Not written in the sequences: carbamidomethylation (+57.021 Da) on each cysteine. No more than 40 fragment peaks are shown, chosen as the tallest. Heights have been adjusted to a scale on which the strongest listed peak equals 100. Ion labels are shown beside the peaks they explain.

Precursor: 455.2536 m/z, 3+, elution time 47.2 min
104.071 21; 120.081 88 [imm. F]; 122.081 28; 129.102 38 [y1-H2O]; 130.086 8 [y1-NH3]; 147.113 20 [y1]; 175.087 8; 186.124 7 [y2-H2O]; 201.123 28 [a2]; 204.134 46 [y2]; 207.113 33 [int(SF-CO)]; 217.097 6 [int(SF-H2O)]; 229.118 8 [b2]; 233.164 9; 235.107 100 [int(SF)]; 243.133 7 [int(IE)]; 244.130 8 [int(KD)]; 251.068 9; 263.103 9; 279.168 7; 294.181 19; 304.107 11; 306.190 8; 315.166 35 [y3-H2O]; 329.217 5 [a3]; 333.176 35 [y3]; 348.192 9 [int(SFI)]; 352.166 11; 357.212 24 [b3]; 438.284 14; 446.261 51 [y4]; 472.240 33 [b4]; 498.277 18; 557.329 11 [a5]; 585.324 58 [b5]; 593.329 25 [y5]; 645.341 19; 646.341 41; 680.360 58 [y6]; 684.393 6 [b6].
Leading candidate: DIKDLVSFIEGK (high, 99%)
Elemental formula: C62H102N14O20 | Error: -0.4 ppm | Bonds covered: 10 of 11 | Precursor neutral mass: 1362.739 Da | Order not shown by the fragments: D1-I2

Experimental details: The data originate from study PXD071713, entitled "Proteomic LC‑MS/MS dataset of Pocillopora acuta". The sample was taken from Pocillopora acuta. Recorded for this sample: material: whole larvae (pool of 10); time: planula larva. Enzymatic digestion was performed using trypsin. MS/MS on Q Exactive HF, fragmentation by HCD.